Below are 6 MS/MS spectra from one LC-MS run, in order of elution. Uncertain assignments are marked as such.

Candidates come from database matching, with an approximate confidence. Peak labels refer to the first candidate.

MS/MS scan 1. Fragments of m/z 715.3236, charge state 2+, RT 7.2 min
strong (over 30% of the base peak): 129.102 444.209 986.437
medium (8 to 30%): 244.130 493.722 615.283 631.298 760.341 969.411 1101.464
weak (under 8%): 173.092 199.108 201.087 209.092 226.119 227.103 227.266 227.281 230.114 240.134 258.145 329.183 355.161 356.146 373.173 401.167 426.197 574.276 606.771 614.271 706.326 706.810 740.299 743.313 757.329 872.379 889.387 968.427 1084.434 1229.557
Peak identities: nothing assigned
Suggested sequence: none found

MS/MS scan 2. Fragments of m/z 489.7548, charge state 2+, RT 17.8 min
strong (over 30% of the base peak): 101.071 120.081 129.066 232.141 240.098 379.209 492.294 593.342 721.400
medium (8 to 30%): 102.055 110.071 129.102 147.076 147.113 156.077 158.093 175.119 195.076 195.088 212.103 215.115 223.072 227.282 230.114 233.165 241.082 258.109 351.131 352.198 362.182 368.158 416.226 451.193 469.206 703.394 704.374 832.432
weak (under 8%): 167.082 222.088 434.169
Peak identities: 175.119 = y1 | 232.141 = y2 | 379.209 = y3 | 492.294 = y4 | 593.342 = y5 | 721.400 = y6 | 258.109 = b2 | 158.093 = y1-NH3 | 215.115 = y2-NH3 | 362.182 = y3-NH3 | 703.394 = y6-H2O | 704.374 = y6-NH3 | 352.198 = y6-H2O^2+ | 832.432 = y7-NH3 | 416.226 = y7-H2O^2+ | 240.098 = b2-H2O | 241.082 = b2-NH3 | 368.158 = b3-H2O | 469.206 = b4-H2O | 102.055 = a1 | 230.114 = a2 | 101.071 = immonium Q | 120.081 = immonium F
Suggested sequence: EQQTIFGR
Confidence in the match: 99%
PTMs: none | Molecular formula: C42H67N13O14 | Share of listed intensity explained: 72% | Cleavages seen: 6 of 7 | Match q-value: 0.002 | Order not shown by the fragments: E1-Q2

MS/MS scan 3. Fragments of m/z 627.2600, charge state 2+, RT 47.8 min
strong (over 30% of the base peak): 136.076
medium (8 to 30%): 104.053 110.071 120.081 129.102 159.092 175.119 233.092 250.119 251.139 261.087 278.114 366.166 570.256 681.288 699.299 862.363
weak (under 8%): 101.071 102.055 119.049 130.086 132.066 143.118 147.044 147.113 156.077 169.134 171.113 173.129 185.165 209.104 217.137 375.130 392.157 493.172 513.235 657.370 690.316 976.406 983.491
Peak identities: nothing assigned
Suggested sequence: no peptide assigned

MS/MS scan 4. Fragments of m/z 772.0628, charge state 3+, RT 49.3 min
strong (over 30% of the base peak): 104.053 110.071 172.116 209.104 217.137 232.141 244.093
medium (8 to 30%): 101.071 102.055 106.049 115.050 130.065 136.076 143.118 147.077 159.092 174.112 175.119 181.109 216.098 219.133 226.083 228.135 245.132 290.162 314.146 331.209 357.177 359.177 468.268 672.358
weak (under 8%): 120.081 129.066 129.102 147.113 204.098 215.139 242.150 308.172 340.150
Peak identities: nothing assigned
Suggested sequence: not identified

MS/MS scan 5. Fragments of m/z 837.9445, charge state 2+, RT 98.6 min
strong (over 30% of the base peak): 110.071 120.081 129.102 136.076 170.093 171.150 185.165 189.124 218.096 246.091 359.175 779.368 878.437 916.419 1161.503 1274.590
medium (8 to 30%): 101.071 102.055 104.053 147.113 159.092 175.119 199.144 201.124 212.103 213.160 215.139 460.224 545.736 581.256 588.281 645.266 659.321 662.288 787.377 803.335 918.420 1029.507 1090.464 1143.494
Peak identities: nothing assigned
Suggested sequence: unknown

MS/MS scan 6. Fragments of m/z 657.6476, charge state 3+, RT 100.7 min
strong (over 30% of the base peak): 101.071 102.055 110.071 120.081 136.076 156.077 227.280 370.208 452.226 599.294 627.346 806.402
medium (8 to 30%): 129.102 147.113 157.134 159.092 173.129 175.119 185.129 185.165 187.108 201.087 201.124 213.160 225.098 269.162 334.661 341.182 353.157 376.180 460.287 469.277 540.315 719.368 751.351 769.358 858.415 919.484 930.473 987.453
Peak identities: nothing assigned
Suggested sequence: unknown

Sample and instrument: Proteins were subjected to digestion with trypsin. The peptide ions were fragmented by HCD.